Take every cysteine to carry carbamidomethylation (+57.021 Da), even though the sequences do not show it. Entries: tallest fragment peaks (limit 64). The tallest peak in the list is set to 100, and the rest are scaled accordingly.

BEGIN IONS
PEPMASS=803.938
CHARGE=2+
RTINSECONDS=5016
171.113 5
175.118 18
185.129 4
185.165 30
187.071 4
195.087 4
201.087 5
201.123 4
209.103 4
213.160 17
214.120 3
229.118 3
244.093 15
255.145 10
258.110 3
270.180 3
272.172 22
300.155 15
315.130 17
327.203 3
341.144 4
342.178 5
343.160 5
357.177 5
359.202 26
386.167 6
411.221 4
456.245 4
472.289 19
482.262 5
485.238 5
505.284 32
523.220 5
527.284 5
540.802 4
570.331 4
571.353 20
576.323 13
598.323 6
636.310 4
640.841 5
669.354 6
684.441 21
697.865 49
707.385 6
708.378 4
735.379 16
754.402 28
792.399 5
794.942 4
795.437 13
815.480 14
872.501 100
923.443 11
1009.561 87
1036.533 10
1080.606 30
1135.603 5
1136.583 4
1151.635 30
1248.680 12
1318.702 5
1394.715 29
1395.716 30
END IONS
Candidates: {"VLGGEAAHGMIVLSPR": "confident, 99%"}
Molecular formula: C70H119N21O20S; Monoisotopic mass: 1605.8661 Da; Intensity explained: 91%; Bond coverage: 15 of 15; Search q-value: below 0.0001; From protein: phosphoserine transaminase (SPO3354, Q5LN58); Protein positions: 202-217; Species: Ruegeria pomeroyi; Residues whose order the peaks leave open: none
What each peak is: internal-LG at 171.113, y1 at 175.118, a2 at 185.165, internal-GE at 187.071, internal-HG at 195.087, internal-EA at 201.087, internal-LS at 201.123, internal-AH at 209.103, b2 at 213.160, internal-GGE at 244.093, y2-NH3 at 255.145, internal-GEA at 258.110, b3 at 270.180, y2 at 272.172, internal-GGEA at 315.130, b4 at 327.203, y3-NH3 at 342.178, internal-LGGE at 357.177, y3 at 359.202, b5 at 456.245, y4 at 472.289, y9²⁺ at 505.284, b6 at 527.284, y10²⁺ at 540.802, y5 at 571.353, y11²⁺ at 576.323, b7 at 598.323, y12²⁺ at 640.841, y13²⁺ at 669.354, y6 at 684.441, y14²⁺ at 697.865, a8 at 707.385, b8 at 735.379, y15²⁺ at 754.402, b9 at 792.399, parent-H2O²⁺ at 794.942, parent-NH3²⁺ at 795.437, y7 at 815.480, y8 at 872.501, b10 at 923.443, y9 at 1009.561, b11 at 1036.533, y10 at 1080.606, b12 at 1135.603, y11 at 1151.635, b13 at 1248.680, y14 at 1394.715, y14+i at 1395.716

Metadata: Organisms in this study: Alteromonas macleodii and Ruegeria pomeroyi DSS-3. Digested with trypsin. The data come from Orbitrap Fusion.